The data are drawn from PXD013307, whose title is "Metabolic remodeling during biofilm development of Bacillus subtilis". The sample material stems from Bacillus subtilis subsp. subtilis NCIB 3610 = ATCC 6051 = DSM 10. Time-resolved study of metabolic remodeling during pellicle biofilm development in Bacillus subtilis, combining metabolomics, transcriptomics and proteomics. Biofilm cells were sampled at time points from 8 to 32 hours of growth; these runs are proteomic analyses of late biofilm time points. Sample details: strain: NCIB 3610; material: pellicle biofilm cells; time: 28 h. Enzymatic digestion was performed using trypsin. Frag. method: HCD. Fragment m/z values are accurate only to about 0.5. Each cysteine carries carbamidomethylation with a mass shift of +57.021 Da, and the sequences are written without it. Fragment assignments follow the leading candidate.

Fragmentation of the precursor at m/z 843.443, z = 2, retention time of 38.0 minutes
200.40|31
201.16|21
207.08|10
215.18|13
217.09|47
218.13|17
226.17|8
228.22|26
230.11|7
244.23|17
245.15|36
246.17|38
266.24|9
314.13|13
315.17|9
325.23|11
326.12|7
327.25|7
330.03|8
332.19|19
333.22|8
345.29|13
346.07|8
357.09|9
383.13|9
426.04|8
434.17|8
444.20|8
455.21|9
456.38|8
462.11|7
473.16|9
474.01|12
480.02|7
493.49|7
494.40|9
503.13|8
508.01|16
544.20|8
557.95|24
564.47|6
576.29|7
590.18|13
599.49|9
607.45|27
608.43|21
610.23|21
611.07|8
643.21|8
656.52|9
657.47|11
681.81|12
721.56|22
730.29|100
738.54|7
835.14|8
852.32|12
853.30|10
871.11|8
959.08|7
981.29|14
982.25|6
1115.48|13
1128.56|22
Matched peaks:
y2 +VK 246.17
y3 +V 345.29
y4 +Q 473.16
y5 +H 610.23
y6 +Q 738.54
y7 +N 852.32
y9^2 +FQ 564.47
y12^2 +PFS 730.29
b2 +NL 228.22
b3 +P 325.23
a2 200.40
a4 444.20
b4-NH3 or y4-H2O 455.21
y5 isotope 611.07
Best hit: NLPFSFQNQHQVVK, probability 0.99
PTMs: none
Calculated monoisotopic mass: 1684.8685 Da
Precursor neutral mass: 1684.871 Da
Stretches of unproven order: N1-L2, F4-S5, F6-Q7, V13-K14